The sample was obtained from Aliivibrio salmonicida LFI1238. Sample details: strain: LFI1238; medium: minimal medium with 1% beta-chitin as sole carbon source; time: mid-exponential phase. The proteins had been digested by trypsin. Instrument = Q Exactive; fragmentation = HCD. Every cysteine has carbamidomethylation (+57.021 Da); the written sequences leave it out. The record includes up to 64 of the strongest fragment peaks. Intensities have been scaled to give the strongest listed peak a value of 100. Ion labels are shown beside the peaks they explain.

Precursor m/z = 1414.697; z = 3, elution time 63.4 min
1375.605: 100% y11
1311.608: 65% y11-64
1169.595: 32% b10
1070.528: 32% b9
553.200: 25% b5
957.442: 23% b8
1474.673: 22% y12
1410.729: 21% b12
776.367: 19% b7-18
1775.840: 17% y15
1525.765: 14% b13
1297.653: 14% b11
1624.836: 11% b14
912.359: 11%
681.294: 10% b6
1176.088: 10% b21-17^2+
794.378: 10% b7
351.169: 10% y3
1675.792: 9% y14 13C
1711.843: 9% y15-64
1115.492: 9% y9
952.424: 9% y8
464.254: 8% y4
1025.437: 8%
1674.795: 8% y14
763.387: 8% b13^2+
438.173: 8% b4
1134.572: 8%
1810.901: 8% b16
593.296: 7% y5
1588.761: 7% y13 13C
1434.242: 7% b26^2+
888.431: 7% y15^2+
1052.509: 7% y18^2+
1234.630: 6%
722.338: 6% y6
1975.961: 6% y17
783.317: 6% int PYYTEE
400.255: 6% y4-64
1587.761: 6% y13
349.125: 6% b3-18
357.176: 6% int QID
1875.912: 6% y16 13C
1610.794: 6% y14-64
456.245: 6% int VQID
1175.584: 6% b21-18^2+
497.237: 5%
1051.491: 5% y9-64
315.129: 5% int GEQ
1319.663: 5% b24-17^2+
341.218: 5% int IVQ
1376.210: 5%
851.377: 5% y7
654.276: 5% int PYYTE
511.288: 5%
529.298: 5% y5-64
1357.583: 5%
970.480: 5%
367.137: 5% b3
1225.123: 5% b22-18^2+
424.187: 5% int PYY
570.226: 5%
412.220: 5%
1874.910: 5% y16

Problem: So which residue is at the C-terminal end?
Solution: K, that is, lysine.

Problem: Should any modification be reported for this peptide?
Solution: Yes, record oxidation on M35.

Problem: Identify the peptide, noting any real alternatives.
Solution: HDNADKLYIVQIDVGEQSLQTVTSLVPYYTEEELM[+15.9949]GK
Assignment confidence: firm, 99%

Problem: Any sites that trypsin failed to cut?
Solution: 1, after K6.